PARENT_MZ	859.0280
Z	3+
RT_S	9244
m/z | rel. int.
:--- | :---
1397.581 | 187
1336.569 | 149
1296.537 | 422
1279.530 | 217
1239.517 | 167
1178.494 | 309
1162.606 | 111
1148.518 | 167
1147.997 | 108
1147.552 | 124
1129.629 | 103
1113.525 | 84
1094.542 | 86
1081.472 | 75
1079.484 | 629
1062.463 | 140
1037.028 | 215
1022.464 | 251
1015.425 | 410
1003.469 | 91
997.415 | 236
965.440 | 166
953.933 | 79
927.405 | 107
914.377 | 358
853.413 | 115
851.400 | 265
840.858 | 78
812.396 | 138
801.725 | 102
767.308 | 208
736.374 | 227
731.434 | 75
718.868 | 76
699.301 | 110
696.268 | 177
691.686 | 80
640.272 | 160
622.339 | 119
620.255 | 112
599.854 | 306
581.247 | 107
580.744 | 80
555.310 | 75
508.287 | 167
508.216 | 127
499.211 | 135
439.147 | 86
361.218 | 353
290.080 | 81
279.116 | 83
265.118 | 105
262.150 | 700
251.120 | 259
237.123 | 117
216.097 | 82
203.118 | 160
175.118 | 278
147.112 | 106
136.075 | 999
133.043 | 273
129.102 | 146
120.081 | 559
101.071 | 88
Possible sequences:
- YRTC(cam)DAFTYTGC(cam)GGNDNNFVSR	near certain
Modified residues: carbamidomethylation on C4 and carbamidomethylation on C12 | Elemental formula: C107H155N33O38S2 | Share of listed intensity explained: 72% | Observed mass: 2574.062 Da | Stretches of unproven order: Y1-C4
Peak identities: 136.075 imm Y; 262.150 y2; 1079.484 y10; 120.081 imm F; 1296.537 y12; 1015.425 b8; 914.377 b7; 361.218 y3; 1178.494 b9; 175.118 y1; 133.043 imm C(cam); 851.400 y7; 1022.464 y9; 997.415 b8-H2O; 736.374 y6; 1279.530 b10; 767.308 b6; 1397.581 y13; 696.268 b5; 508.287 y4; 1239.517 y11; 965.440 y8; 640.272 b10^2; 1336.569 b11; 1062.463 y10-NH3; 499.211 b8-H2O^2; 508.216 b8^2; 622.339 y5; 237.123 int. TY-CO; 620.255 y11^2; 699.301 y13^2; 581.247 b4; 265.118 int. TY; 580.744 b9-H2O^2

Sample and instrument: Sample species: Homo sapiens. Protein digestion was performed with trypsin. The peptide ions were fragmented by HCD.